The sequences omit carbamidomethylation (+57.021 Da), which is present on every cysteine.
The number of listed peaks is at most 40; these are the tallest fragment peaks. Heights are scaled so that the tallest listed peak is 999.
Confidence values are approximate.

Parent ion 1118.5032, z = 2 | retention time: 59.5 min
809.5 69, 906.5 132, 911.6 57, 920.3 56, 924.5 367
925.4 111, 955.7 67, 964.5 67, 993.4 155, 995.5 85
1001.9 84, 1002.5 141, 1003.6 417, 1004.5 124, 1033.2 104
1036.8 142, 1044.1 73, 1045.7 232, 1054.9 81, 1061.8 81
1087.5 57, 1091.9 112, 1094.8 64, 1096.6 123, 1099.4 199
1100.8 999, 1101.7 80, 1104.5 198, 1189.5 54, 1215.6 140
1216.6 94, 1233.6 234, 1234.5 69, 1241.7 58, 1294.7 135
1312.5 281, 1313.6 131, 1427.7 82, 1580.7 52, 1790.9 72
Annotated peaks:
- 1003.6: y8+
- 1241.7: y10+
- 1427.7: y12+
- 1790.9: y15+
- 964.5: y16++
- 1033.2: y17++
- 1061.8: y18++
- 809.5: b8+
- 924.5: b9+
- 995.5: b10+
- 1233.6: b12+
- 1087.5: y9-NH3+
- 1294.7: y11-H2O+
- 955.7: y16-H2O++
- 1215.6: b12-H2O+
- 906.5: b9-H2O+ or y7+
- 1104.5: y9+ or a11+
- 1312.5: b13-H2O+ or y11+
- 925.4: b9+ M+1
- 1004.5: y8+ M+1
- 1216.6: b12-H2O+ M+1
- 1234.5: b12+ M+1
Call: GGGHHSFEDAHTPMLQMYSK[Label:13C(6)] [secure, 99%]
Mods: a heavy SILAC label on K20
Error: -0.6 ppm
Intensity explained: 52%
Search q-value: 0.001
Protein: Fatty acid synthase subunit beta (FAS1, P07149)
Neutral mass: 2234.992 Da

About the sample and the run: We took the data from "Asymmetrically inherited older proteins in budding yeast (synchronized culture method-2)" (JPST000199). Source species: Saccharomyces cerevisiae. The study seeks yeast proteins whose older copies are preferentially retained by mother cells at division, which may contribute to replicative aging. Virgin G1 cells were grown through one synchronized cycle while newly synthesized proteins were labelled with stable-isotope amino acids; mother and daughter cells were then separated and their proteomes analysed in three datasets, each fractionated. Experimental condition: run type: fraction series; material: mother cells; time: one synchronized cell cycle from virgin G1 cells; fraction: 15. Digestion was done with trypsin. The peptides were measured on LTQ Orbitrap. Expect fragment mass errors of up to 0.5 m/z.